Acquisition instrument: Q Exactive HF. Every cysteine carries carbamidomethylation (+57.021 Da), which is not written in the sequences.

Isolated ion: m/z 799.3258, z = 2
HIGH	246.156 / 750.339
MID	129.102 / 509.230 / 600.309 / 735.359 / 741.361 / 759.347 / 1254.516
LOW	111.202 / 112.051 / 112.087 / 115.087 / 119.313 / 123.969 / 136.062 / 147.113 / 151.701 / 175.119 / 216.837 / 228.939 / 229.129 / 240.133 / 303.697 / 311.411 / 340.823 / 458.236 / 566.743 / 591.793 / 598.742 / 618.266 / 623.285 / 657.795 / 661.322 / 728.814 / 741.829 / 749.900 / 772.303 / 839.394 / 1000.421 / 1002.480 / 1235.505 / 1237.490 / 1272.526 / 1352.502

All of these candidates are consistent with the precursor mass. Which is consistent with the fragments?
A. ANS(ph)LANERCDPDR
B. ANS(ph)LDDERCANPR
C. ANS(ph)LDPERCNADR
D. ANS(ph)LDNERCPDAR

D; ANS(ph)LDNERCPDAR. Count of matched b and y ions: 3 for A, 4 for B, 5 for C and 8 for D.

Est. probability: 0.99
Peak labels: 112.087 is imm R-NH3; 175.119 is y1; 229.129 is y2-NH3; 246.156 is y2; 458.236 is y4; 509.230 is y8++; 566.743 is y9++; 618.266 is y5; 623.285 is y10++; 657.795 is y11-H3PO4++; 750.339 is p-H3PO4++; 1000.421 is y8-NH3; 1254.516 is b11-H3PO4; 1352.502 is b11